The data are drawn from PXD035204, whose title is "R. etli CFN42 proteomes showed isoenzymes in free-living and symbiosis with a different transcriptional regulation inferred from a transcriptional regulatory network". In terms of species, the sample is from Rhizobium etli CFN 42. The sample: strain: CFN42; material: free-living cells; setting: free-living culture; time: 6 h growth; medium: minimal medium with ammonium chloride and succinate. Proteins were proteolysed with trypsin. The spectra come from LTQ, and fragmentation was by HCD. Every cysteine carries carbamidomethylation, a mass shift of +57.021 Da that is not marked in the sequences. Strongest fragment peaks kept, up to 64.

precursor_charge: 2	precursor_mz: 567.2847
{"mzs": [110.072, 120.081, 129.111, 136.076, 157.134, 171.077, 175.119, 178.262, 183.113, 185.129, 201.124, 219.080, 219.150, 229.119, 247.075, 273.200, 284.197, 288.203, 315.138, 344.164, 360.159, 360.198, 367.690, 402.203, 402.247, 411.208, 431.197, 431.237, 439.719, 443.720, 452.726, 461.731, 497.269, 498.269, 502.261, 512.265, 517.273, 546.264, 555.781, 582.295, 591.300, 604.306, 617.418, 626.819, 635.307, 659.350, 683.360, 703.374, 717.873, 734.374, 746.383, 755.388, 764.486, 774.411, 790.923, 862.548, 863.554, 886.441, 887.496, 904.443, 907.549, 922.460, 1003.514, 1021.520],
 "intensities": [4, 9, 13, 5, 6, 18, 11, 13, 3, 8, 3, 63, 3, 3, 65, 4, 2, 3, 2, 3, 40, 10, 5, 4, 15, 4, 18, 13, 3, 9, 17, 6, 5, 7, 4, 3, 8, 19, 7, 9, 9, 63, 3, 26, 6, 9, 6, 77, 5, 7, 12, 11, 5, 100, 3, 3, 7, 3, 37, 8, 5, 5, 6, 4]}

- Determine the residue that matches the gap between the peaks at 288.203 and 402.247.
  Subtraction gives 114.044, which matches the residue mass of asparagine (N) (114.043).

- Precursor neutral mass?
  From (m/z − 1.00728) × 2 we get 1132.555 Da.

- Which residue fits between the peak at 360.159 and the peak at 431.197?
  The separation is 71.038, consistent with alanine (A) at residue mass 71.037.

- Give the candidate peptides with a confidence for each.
  * DMLAVSDNLR, 0.99

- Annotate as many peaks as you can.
  internal LA-CO 157.134
y1 175.119
internal LA 185.129
a2 219.080
b2 247.075
internal LAV 284.197
y2 288.203
b3 360.159
y3 402.247
b4 431.197
y4 517.273
y5 604.306
y6 703.374
y7 774.411
y8 887.496